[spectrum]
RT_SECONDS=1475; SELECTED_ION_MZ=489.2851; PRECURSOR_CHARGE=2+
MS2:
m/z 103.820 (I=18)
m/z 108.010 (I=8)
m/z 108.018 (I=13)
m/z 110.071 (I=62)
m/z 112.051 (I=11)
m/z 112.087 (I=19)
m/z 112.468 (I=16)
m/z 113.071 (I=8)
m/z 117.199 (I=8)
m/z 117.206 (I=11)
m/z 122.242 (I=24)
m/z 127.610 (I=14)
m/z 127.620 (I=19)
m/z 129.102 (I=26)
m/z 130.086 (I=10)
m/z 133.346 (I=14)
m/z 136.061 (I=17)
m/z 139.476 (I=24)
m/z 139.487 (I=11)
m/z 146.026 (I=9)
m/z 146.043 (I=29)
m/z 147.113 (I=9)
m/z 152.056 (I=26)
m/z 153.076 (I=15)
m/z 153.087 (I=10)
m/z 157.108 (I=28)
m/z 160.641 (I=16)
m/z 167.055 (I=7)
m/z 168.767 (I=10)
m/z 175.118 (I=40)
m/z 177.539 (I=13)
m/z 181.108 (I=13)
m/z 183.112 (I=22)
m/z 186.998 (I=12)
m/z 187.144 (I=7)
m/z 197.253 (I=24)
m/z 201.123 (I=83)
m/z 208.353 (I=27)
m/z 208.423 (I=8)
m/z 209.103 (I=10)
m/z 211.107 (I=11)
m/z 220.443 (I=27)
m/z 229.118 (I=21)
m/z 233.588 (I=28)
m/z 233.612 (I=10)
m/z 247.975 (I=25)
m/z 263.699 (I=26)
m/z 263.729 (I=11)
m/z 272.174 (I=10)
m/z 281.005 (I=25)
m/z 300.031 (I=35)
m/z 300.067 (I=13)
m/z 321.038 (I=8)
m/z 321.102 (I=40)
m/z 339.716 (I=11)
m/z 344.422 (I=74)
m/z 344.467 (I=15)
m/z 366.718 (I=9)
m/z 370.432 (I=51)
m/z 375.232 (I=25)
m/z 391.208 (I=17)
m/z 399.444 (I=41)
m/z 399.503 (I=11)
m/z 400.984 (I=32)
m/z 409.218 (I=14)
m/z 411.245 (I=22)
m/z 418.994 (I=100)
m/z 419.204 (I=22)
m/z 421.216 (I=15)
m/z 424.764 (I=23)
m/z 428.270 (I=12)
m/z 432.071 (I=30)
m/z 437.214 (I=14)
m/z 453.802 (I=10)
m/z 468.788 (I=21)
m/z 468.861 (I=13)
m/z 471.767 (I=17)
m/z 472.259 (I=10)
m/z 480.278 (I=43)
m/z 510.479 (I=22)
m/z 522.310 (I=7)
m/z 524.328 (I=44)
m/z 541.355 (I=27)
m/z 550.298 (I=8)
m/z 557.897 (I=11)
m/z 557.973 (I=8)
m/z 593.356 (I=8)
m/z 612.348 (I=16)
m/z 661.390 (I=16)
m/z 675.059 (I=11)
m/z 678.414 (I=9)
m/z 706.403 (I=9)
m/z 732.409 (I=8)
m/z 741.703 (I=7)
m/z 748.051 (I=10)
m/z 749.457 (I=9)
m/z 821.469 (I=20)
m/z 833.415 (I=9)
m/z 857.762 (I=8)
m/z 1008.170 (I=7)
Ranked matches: {"EVAHLRPR": "99%"}
Mods: none
Chemical formula: C42H72N16O11
Calculated mass: 976.5566 Da
Mass error: -1.0 ppm
Cleavages seen: 7 of 7
Measured neutral mass: 976.556 Da
Annotation:
110.071,H immonium
112.087,R-NH3 immonium
157.108,y(1)-H2O
175.118,y(1)
201.123,a(2)
211.107,b(2)-H2O
229.118,b(2)
272.174,y(2)
339.716,y(5)²⁺
366.718,y(6)-NH3²⁺
375.232,y(6)²⁺
409.218,a(4)
411.245,y(3)-NH3
419.204,b(4)-H2O
424.764,y(7)²⁺
428.270,y(3)
437.214,b(4)
480.278,parent-H2O²⁺
524.328,y(4)-NH3
541.355,y(4)
550.298,b(5)
661.390,y(5)-NH3
678.414,y(5)
706.403,b(6)
749.457,y(6)

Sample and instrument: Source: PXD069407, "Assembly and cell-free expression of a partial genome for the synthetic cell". Conditions of this sample: material: cell-free expression reaction (PURE system); time: 16 h at 37 °C; extract: tryptic digest. Digestion was done with trypsin. The instrument was Q Exactive.